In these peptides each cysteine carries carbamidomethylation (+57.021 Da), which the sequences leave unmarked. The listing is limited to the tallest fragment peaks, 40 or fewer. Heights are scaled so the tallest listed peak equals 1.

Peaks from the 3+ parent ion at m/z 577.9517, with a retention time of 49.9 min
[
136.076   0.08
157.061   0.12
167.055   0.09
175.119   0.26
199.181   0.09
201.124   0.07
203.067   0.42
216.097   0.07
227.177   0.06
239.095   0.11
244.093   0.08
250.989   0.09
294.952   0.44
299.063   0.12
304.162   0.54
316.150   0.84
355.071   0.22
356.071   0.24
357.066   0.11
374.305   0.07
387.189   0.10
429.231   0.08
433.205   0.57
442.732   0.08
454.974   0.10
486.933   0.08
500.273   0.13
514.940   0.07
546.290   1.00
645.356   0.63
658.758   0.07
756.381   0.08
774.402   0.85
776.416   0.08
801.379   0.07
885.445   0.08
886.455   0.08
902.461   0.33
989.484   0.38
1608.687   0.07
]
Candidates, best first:
* SDLLAN[Deamidated]QSQEVLEER (prob. 55%)
* SDLLANQ[Deamidated]SQEVLEER (prob. 40%)
The fragments leave the site open.
Species: Homo sapiens
Measured neutral mass: 1730.833 Da
Peaks accounted for for the leading candidate: y1 175.119, y2 304.162, y3 433.205, y4 546.290, y5 645.356, y6 774.402, y7 902.461, y8 989.484, b2 203.067, b3 316.150, b4 429.231, b5 500.273, y7-H2O++ 442.732, int. LL-CO 199.181, int. QS 216.097, int. LL 227.177, int. N[Deamidated]Q 244.093

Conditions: The sample was taken from Homo sapiens. The protease used was trypsin. Ion dissociation was performed by HCD.